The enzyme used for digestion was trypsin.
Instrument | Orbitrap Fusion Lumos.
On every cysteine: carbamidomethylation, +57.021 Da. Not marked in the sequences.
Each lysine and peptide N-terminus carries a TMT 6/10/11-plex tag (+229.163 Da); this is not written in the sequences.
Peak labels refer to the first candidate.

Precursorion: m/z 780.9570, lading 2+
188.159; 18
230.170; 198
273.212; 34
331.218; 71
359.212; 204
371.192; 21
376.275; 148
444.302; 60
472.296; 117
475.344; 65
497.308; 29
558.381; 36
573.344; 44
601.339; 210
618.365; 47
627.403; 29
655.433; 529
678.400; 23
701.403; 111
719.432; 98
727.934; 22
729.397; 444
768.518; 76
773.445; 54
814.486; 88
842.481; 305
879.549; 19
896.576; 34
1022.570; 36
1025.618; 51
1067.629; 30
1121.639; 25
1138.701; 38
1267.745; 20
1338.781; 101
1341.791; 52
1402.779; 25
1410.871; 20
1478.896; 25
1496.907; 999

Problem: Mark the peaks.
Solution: 376.28 [y1+], 475.34 [y2+], 719.43 [y4+], 359.21 [b1+], 472.30 [b2+], 601.34 [b3+], 729.40 [b4+], 842.48 [b5+], 558.38 [y3-CH4SO+], 655.43 [y4-CH4SO+], 768.52 [y5-CH4SO+], 896.58 [y6-CH4SO+], 1025.62 [y7-CH4SO+], 1138.70 [y8-CH4SO+], 1022.57 [b7-CH4SO+], 1121.64 [b8-CH4SO+], 331.22 [a1+], 444.30 [a2+], 573.34 [a3+], 701.40 [a4+], 814.49 [a5+], 371.19 [int(IEQ)], 230.17 [cleaved tag]

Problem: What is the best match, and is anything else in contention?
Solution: EIEQLPM[Oxidation]VK (confidence 99%)